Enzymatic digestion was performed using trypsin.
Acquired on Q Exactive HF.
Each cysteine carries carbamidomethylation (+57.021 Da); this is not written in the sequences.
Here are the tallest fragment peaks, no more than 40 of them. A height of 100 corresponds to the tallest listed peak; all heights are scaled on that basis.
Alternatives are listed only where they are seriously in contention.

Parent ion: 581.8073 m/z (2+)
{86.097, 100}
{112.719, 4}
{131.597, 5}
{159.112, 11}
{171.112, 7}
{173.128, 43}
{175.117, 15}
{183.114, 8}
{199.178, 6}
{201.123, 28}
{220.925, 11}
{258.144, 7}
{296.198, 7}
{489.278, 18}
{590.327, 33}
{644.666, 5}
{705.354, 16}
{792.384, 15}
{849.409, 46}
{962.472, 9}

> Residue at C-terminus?
Residue: arginine (R).

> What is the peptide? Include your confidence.
LSLGSDTGGSIR
Confidence in the match: very high, 99%

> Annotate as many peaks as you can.
86.097 [L/I immonium] | 171.112 [int LG] | 173.128 [a2] | 175.117 [y1] | 183.114 [b2-H2O] | 201.123 [b2] | 258.144 [int SLG] | 296.198 [b3-H2O] | 489.278 [y5] | 590.327 [y6] | 705.354 [y7] | 792.384 [y8] | 849.409 [y9]

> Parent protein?
Glutamyl-tRNA(Gln) amidotransferase subunit A (gatA, Q04M41, Streptococcus pneumoniae), residues 167 to 178.

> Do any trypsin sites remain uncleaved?
None present.